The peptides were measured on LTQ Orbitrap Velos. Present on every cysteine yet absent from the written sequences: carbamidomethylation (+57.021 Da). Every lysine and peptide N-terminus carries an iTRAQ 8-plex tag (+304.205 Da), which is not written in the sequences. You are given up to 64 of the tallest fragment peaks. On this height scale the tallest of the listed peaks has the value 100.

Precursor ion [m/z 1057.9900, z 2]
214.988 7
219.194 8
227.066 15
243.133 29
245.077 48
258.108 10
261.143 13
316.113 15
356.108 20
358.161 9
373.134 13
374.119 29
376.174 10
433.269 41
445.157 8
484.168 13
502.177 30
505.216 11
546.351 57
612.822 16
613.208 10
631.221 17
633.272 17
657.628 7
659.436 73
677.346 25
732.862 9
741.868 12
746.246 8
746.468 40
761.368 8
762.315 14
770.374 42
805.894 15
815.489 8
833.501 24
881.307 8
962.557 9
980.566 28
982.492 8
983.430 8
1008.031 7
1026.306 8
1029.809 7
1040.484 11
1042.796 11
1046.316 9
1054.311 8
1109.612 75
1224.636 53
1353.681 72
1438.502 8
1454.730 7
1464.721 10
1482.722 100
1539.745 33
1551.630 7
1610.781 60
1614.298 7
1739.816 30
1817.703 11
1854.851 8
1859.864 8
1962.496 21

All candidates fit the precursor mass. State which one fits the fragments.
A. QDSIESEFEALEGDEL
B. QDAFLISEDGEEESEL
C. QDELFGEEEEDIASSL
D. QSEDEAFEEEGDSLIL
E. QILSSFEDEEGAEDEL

(E)

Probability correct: 0.99
What each peak is: 227.066 = int ED-H2O, 243.133 = y2-H2O, 245.077 = int ED, 258.108 = int EGA, 261.143 = y2, 316.113 = int EEG, 356.108 = int EDE-H2O, 358.161 = y3-H2O, 373.134 = int GAED, 374.119 = int EDE, 376.174 = y3, 433.269 = b1, 445.157 = int AEDE, 505.216 = y4, 546.351 = b2, 633.272 = y6, 659.436 = b3, 746.468 = b4, 762.315 = y7, 815.489 = b5-H2O, 833.501 = b5, 962.557 = b6-H2O, 980.566 = b6, 1109.612 = b7, 1224.636 = b8, 1353.681 = b9, 1454.730 = a10, 1464.721 = b10-H2O, 1482.722 = b10, 1539.745 = b11, 1551.630 = y14-H2O, 1610.781 = b12, 1739.816 = b13, 1854.851 = b14